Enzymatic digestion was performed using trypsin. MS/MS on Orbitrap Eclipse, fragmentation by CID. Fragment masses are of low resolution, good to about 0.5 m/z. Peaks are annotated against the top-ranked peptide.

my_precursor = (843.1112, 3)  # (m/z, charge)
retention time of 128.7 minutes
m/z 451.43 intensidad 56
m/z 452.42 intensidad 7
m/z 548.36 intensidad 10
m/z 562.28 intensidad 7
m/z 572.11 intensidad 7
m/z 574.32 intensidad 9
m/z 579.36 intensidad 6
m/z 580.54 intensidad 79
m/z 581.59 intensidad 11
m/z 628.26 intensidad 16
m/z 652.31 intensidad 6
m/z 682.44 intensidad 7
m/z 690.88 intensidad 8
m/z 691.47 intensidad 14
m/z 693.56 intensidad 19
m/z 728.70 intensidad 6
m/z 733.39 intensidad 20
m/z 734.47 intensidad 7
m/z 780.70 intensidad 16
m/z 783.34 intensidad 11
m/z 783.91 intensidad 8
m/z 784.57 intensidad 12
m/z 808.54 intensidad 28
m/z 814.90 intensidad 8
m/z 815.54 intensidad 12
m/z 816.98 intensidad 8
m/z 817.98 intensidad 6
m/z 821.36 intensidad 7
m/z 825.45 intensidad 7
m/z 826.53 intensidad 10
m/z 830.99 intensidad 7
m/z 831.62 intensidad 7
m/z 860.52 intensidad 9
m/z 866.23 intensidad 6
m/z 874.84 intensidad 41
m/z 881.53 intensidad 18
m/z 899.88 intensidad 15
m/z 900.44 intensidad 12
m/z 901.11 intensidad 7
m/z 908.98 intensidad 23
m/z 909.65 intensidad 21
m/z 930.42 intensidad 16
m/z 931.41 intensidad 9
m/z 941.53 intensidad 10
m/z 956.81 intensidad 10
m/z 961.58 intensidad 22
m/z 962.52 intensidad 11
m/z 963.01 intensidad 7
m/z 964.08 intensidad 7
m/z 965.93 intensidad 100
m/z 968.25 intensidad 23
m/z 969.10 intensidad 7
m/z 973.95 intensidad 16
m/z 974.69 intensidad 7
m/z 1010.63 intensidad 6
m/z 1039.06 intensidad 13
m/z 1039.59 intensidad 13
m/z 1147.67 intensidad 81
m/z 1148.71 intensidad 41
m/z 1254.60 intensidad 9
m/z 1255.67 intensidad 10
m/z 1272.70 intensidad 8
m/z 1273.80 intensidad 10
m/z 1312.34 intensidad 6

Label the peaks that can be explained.
451.43: y1 +K(tmtpro); 580.54: y2 +E; 693.56: y3 +L; 780.70: y4 +S; 881.53: y5 +T; 1010.63: y6 +E; 690.88: y9^2 +PWS; 783.91: y10^2 +W; 733.39: b4; 961.58: b6 +ID; 1147.67: b7 +W; 874.84: b12^2; 974.69: b14^2 +SL; 1039.06: b15^2 +E; 908.98: b13-H2O^2; 965.93: b14-H2O^2; 452.42: y1 isotope; 581.59: y2 isotope; 734.47: b4 isotope; 962.52: b6 isotope; 1148.71: b7 isotope

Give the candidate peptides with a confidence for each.
(tmtpro)-DVDVIDWPWSETSLEK(tmtpro)
Est. probability: 99%

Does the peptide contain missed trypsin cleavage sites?
Count: 0.